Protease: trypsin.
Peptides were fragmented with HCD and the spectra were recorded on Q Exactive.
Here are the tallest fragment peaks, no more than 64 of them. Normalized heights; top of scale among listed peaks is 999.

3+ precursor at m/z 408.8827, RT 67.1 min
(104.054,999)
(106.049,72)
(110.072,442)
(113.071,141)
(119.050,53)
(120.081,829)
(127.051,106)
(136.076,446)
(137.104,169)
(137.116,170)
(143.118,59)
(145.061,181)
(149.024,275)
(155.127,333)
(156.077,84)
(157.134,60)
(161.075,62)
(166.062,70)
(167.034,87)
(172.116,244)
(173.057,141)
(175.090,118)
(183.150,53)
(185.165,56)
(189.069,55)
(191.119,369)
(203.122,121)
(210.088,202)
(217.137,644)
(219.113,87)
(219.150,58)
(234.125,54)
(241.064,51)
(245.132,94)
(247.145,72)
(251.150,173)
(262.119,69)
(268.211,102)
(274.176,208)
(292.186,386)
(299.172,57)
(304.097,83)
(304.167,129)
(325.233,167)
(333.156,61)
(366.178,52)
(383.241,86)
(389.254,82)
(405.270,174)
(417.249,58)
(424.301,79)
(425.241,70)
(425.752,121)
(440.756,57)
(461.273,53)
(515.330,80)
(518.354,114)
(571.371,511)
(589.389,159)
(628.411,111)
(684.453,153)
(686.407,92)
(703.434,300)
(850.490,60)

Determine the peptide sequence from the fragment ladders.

For the precursor at m/z 408.8827 in charge state 3+, the neutral mass is 1223.626 Da.

The y series goes from the C-terminus, and its starting value is water plus a proton (19.018):
y1 155.127: +136.109 = K(+8.01)
y2 292.186: +137.059 = H
y3 405.270: +113.084 = L/I
y4 518.354: +113.084 = L/I
y5 589.389: +71.035 = A
y6 703.434: +114.045 = N
y7 850.490: +147.056 = F
From the last y ion to the whole peptide (MH+): 374.14 = an unassigned stretch

Take a proton (1.007) as the start and read the b series from the N-terminus:
b2 173.057: +172.050 = perhaps D + G (order unknown)
b3 304.097: +131.040 = M

Across the two ladders, b 304.097 to the complement of y 850.490: 71.05 = A

Together the steps give [gap 172.050]MAFNALLHK[+8.0142], with each open stretch written as its mass. L = Leu or Ile.

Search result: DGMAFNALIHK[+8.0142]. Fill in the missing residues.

The gap of 172.050 is DG, calculated 172.048.
The peptide's calculated mass is 1223.621 Da.

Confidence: very strong, 99%
Explained peaks: 155.127 is y1 | 292.186 is y2 | 405.270 is y3 | 518.354 is y4 | 589.389 is y5 | 703.434 is y6 | 850.490 is y7 | 425.752 is y7²⁺ | 461.273 is y8²⁺ | 173.057 is b2 | 304.097 is b3 | 137.116 is y1-H2O | 274.176 is y2-H2O | 686.407 is y6-NH3 | 417.249 is y7-NH3²⁺ | 145.061 is a2 | 161.075 is internal-GM-CO | 189.069 is internal-GM | 191.119 is internal-AF-CO | 219.113 is internal-AF | 234.125 is internal-FN-CO | 251.150 is internal-IH | 262.119 is internal-FN | 299.172 is internal-NAL | 333.156 is internal-AFN | 104.054 is imm M | 110.072 is imm H | 120.081 is imm F